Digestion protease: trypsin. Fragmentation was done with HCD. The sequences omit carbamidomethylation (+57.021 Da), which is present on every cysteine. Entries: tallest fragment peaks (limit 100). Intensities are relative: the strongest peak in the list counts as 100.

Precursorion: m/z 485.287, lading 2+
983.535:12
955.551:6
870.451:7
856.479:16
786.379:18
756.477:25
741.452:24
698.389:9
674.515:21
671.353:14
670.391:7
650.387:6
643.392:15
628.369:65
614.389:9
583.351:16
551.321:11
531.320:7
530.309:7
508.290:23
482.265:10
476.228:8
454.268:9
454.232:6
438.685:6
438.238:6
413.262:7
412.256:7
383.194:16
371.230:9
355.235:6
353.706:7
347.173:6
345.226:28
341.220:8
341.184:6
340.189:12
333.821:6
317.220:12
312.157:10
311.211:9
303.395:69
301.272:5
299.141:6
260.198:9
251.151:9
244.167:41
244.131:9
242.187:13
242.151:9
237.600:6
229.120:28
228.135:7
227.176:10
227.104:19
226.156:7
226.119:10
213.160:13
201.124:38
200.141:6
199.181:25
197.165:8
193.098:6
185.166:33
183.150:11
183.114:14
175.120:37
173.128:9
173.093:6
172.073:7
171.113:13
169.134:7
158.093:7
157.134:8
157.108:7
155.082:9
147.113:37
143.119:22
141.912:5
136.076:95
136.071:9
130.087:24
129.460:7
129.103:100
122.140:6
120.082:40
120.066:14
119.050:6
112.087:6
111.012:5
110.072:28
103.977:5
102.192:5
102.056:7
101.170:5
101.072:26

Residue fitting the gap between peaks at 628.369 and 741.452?
The difference is 113.083, which corresponds to leucine or isoleucine (L/I), residue mass 113.084.

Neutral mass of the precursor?
968.559 Da, where the mass equals 2 times (m/z − 1.00728).

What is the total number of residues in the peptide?
It contains 9 residues.

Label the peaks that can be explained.
147.113 [y1]; 317.220 [y3]; 531.320 [y5]; 628.369 [y6]; 741.452 [y7]; 371.230 [y7++]; 856.479 [y8]; 229.120 [b2]; 129.103 [y1-H2O]; 130.087 [y1-NH3]; 201.124 [a2]

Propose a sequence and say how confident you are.
LDLPVDAVK
Chance of being right: 99%

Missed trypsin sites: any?
No site was missed.

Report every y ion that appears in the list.
y1, y3, y5, y6, y7 and y8.

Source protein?
NADH dehydrogenase [ubiquinone] 1 alpha subcomplex subunit 10, mitochondrial (ND-42, P91929), residues 235 to 243.

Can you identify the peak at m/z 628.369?
The m/z 628.369 peak is y6, meaning the last 6 residues (PVDAVK), charge 1+.